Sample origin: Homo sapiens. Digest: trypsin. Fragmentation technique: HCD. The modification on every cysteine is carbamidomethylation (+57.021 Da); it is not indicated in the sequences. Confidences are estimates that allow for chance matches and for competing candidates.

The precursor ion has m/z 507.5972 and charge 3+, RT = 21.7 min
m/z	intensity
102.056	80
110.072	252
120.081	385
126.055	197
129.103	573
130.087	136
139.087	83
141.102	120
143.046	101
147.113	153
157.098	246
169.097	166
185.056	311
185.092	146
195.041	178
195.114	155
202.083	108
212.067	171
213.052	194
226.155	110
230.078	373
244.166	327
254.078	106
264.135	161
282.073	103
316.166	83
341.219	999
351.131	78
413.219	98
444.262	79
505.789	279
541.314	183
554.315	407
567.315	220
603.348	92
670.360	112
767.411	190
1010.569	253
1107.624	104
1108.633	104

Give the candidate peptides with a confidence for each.
DNSPPPAFKPEPPK 99%

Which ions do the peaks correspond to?
m/z 102.056: imm E
m/z 120.081: imm F
m/z 129.103: y1-H2O
m/z 130.087: y1-NH3
m/z 141.102: PA-CO internal
m/z 147.113: y1
m/z 157.098: SP-CO internal
m/z 169.097: PA internal
m/z 185.092: SP internal
m/z 195.114: PP internal
m/z 202.083: a2
m/z 212.067: b2-H2O
m/z 213.052: b2-NH3
m/z 226.155: y2-H2O
m/z 230.078: b2
m/z 244.166: y2
m/z 316.166: PAF internal
m/z 341.219: y3
m/z 413.219: PPAF internal
m/z 444.262: PAFK internal
m/z 505.789: y9^2
m/z 541.314: PPAFK internal
m/z 554.315: y10^2
m/z 567.315: y5
m/z 670.360: PAFKPE internal
m/z 1010.569: y9
m/z 1107.624: y10
m/z 1108.633: y10 M+1